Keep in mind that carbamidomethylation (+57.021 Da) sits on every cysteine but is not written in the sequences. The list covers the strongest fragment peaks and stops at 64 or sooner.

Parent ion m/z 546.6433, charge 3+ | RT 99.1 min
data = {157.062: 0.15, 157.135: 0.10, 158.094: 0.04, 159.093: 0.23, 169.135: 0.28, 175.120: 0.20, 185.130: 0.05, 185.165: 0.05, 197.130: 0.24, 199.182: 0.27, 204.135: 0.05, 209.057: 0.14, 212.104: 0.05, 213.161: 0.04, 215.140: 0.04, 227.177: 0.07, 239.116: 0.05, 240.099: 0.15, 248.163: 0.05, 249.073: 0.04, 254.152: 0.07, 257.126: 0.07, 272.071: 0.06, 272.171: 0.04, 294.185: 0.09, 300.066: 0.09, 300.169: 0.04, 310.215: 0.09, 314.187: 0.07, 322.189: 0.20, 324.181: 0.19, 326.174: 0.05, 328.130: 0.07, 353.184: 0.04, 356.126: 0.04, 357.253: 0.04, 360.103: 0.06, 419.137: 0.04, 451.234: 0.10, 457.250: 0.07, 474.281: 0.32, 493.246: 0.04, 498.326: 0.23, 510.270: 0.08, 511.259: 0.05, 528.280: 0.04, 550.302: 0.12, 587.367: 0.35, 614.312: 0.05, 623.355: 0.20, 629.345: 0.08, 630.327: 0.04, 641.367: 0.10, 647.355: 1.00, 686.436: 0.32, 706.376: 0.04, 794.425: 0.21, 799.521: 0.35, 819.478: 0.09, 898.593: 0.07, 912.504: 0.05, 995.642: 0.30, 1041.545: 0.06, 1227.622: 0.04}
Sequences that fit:
#1 LIALWENNKVYFK - 0.90
Chemical formula: C80H120N18O19 | Mass error: +6.3 ppm | Matched intensity: 12% | Bonds covered: 6 of 12 | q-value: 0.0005 | Measured neutral mass: 1636.908 Da | Order not shown by the fragments: A3-L4, N7-V10, F12-K13
Peak labels: 159.093 = W immonium; 199.182 = a2+; 227.177 = b2+; 294.185 = y2+; 457.250 = y3+; 614.312 = y9++; 706.376 = y11++; 912.504 = y7+; 1041.545 = y8+; 1227.622 = y9+
Apparently also in the isolation window: QQLTGIPVLVLGNKR (3+, m/z 546.00): 175.120 = y1+; 257.126 = b2+; 474.281 = y4+; 528.280 = b5+; 587.367 = y5+; 641.367 = b6+; 686.436 = y6+; 799.521 = y7+; 898.593 = y8+; 995.642 = y9+

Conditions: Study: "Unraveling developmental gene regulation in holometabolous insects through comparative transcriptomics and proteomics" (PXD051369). The analysed material came from Bombyx mori. Sample conditions: material: whole animal; time: egg, freshly laid (white); stage: egg. Digestion enzyme: trypsin. Acquired on Orbitrap Exploris 480 with HCD.